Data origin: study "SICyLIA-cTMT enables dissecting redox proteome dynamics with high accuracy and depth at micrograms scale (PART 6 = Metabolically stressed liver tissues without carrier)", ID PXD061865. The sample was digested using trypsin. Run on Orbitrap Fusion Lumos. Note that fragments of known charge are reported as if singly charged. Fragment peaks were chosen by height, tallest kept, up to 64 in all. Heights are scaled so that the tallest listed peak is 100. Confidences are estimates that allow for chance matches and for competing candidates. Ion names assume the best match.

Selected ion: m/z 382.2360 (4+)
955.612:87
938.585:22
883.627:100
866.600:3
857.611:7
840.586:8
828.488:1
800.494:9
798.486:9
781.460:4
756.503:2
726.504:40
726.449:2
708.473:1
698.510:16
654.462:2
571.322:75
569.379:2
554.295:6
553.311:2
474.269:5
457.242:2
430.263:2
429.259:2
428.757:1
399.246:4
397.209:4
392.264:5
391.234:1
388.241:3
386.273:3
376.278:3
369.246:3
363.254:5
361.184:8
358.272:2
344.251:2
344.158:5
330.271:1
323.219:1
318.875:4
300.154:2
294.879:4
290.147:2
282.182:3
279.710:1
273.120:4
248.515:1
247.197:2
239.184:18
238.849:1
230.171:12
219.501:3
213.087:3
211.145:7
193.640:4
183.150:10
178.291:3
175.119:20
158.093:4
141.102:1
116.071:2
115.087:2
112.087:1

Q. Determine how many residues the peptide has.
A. 9 residues long.

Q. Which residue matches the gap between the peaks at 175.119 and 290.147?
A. The distance between the peaks is 115.028, which fits the residue mass of aspartate (D), 115.027.

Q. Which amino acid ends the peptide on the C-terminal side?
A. Arginine [R].

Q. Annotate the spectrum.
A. [(175.119, "y1 +R"), (290.147, "y2 +D"), (361.184, "y3 +A"), (474.269, "y4 +L"), (571.322, "y5 +P"), (386.273, "b1 +[+229.1629]-R"), (193.640, "b1++"), (248.515, "b2+++ +K[+229.1629]"), (840.586, "b3 +P"), (955.612, "b4 +D"), (158.093, "y1-NH3"), (273.120, "y2-NH3"), (344.158, "y3-NH3"), (457.242, "y4-NH3"), (553.311, "y5-H2O"), (554.295, "y5-NH3"), (726.504, "b2-NH3"), (938.585, "b4-NH3"), (183.150, "internal PL-CO"), (211.145, "internal PL"), (213.087, "internal PD"), (282.182, "internal PLA"), (300.154, "internal LAD"), (397.209, "internal DPLA"), (112.087, "immonium R-NH3"), (230.171, "whole tag")]

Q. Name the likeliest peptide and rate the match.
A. [+229.1629]-RK[+229.1629]PDPLADR
Confidence: high, 99%